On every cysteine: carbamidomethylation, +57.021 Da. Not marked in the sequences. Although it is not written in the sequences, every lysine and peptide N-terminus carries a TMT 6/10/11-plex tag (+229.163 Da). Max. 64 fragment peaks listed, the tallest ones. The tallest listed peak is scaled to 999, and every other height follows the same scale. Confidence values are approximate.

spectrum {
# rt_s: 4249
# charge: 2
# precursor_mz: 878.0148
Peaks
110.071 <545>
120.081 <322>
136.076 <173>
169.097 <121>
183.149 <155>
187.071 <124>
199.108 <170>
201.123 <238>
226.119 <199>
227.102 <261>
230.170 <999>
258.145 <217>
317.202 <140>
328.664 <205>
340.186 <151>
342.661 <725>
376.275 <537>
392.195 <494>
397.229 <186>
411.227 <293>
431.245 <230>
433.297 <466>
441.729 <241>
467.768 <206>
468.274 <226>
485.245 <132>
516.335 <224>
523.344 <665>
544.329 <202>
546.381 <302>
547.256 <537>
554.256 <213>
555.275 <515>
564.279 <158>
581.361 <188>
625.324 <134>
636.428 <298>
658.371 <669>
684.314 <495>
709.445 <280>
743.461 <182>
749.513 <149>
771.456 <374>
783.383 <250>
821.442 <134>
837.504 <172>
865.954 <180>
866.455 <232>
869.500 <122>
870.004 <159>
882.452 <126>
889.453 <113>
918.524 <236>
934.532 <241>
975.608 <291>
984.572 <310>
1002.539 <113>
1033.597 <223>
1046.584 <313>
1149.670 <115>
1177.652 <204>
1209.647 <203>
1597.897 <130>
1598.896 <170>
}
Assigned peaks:
mz,ion
230.170,tag ion
658.371,b4
376.275,y1
433.297,y2
771.456,b5
120.081,Imm-F
1046.584,b7
984.572,y6
546.381,y3
709.445,y4
918.524,b6
431.245,b2
516.335,a3
1209.647,b8
544.329,b3
743.461,a5
136.076,Imm-Y
837.504,y5
870.004,p-NH3++ isotope
317.202,b1
869.500,p-NH3++
Candidate peptides: {"SNLNIFQYIGK": "near certain"}
Modifications: only the fixed ones | Calculated mass: 1754.0133 Da | Precursor mass error: +1.0 ppm | Taxon: Mus musculus

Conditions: Organism: Mus musculus. Tissue lysis in RIPA, acetone precipitation, trypsin digestion, TMT11plex labelling, ZIC-HILIC glycopeptide enrichment; Vanquish Neo nanoLC, Orbitrap Exploris 240, DDA stepped HCD. Conditions of this sample: strain: C57BL/6N; sex: male and female mixed in TMT set. Proteins were subjected to digestion with trypsin. Mass spectrometer Orbitrap Exploris 240, fragmentation HCD.